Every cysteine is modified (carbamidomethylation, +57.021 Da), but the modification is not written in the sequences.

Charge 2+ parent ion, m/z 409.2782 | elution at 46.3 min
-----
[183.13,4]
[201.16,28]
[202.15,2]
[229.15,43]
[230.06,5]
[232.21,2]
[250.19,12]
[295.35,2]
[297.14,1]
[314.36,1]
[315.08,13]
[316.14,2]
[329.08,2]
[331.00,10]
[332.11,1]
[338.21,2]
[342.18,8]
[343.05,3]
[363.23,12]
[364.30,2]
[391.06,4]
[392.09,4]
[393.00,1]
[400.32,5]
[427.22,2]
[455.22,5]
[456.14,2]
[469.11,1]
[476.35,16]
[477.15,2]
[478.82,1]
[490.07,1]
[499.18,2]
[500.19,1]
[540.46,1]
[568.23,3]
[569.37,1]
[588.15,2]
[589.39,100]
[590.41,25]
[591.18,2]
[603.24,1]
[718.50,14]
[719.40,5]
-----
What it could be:
  VELLLPK(+6.02): 50%
  VEILIPK(+6.02): 50%
Precursor neutral mass: 816.542 Da
Peak identities for the leading candidate:
250.19: y2
363.23: y3
476.35: y4
589.39: y5
718.50: y6
229.15: b2
342.18: b3
455.22: b4
568.23: b5
201.16: a2
400.32: p-18^2
364.30: y3 13C
456.14: b4 13C
569.37: b5 13C
590.41: y5 13C
719.40: y6 13C

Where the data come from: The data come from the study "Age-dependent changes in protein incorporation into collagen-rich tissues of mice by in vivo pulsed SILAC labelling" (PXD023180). The sample material stems from Mus musculus. Recorded for this sample: treatment: pulsed SILAC heavy lysine diet. The enzyme used for digestion was trypsin. The spectra were recorded with CID fragmentation. Expect fragment mass errors of up to 0.5 m/z.